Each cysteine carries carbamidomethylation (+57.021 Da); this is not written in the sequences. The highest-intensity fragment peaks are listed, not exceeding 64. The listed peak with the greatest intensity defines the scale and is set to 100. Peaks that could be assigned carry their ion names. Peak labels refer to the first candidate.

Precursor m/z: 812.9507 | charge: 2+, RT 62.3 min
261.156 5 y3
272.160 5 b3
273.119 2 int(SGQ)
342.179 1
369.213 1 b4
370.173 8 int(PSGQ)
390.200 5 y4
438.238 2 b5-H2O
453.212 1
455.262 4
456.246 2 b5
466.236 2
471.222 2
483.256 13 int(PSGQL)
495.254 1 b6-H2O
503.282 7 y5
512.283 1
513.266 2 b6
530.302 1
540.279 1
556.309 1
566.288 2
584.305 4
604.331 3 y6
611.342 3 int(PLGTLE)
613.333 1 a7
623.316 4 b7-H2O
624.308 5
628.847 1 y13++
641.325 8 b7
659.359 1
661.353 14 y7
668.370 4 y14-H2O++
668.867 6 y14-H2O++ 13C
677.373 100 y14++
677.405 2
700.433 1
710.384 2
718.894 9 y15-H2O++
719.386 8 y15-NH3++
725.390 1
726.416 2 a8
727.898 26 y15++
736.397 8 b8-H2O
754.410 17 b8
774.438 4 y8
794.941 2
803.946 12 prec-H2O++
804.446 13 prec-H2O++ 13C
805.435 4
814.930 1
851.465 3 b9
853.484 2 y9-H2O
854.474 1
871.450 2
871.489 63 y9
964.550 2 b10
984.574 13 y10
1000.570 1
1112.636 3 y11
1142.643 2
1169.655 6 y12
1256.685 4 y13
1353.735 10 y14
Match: GLTPSGQLPLGTLEGGK [0.99]
Mods: none
Formula: C71H121N19O24
Theoretical neutral mass: 1623.8832 Da
Precursor error: +2.3 ppm
Share of listed intensity explained: 90%
Cleavages seen: 13 of 16
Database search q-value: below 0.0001
Measured neutral mass: 1623.887 Da
Order not shown by the fragments: G1-L2, G15-K17

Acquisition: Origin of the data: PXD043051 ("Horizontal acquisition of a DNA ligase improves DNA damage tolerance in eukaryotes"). The sample was sourced from Adineta vaga. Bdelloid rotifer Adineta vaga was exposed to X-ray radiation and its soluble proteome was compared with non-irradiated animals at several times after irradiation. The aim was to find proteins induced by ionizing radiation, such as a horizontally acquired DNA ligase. The sample: material: whole animal soluble protein extract. Protease: trypsin. Data were collected on timsTOF Pro.